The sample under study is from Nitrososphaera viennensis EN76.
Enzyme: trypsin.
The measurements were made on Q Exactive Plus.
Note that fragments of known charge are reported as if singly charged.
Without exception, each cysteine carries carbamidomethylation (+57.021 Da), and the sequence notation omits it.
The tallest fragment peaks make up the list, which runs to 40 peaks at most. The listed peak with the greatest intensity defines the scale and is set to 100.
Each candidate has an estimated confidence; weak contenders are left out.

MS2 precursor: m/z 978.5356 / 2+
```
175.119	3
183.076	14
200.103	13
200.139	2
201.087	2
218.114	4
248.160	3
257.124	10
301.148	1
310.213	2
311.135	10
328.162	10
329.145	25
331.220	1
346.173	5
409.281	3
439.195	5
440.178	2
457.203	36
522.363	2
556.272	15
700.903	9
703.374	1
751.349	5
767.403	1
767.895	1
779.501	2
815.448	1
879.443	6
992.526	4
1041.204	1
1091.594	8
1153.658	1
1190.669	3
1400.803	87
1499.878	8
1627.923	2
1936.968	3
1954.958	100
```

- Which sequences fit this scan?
  [+42.0106]-SAQQVPIVVLKEGTSETK - near certain, 99%

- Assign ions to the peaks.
  y2 248.160
y7 751.349
y8 879.443
y9 992.526
y10 1091.594
y11 1190.669
y13 1400.803
y13(2+) 700.903
y14 1499.878
y15 1627.923
b2 201.087
b3 329.145
b4 457.203
b5 556.272
b2-H2O 183.076
b3-H2O 311.135
b4-H2O 439.195
b4-NH3 440.178
a3 301.148
int(AQ) 200.103
int(QQ) 257.124
int(VPI) 310.213
int(AQQ) 328.162
int(VPIV) 409.281
int(PIVVL) 522.363

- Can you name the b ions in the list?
  b2, b3, b4 and b5.